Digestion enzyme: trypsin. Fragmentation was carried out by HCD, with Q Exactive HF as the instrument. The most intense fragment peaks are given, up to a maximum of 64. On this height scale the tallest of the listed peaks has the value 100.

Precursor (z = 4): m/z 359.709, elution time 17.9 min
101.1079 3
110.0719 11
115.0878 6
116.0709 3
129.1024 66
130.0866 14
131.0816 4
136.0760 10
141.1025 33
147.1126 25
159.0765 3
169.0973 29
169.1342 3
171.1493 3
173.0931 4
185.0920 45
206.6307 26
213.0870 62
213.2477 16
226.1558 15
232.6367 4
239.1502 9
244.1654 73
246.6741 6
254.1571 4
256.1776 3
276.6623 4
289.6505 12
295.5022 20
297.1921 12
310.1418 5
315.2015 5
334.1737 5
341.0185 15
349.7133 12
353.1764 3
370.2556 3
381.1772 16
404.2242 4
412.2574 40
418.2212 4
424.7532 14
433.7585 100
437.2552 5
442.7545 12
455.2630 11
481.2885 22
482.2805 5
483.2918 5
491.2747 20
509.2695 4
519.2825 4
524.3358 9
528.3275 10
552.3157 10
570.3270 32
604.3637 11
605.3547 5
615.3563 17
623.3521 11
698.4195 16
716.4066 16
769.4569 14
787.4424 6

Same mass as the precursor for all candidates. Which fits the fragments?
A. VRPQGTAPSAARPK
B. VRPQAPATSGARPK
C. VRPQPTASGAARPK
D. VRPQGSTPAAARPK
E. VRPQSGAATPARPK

Chosen: B (VRPQAPATSGARPK). Matched b and y ion counts: 5 for A, 12 for B, 4 for C, 4 for D and 4 for E.

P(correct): 0.98
Interpreted peaks:
imm. K: 101.1079
y_1-H2O: 129.1024
y_1-NH3: 130.0866
y_1: 147.1126
y_2-H2O: 226.1558
b_4-NH3²⁺: 232.6367
b_2-NH3: 239.1502
y_2: 244.1654
b_2: 256.1776
b_5²⁺: 276.6623
y_9³⁺: 295.5022
y_9²⁺: 442.7545
b_4: 481.2885
y_5: 528.3275
b_5: 552.3157
y_6: 615.3563
y_7: 716.4066
y_8: 787.4424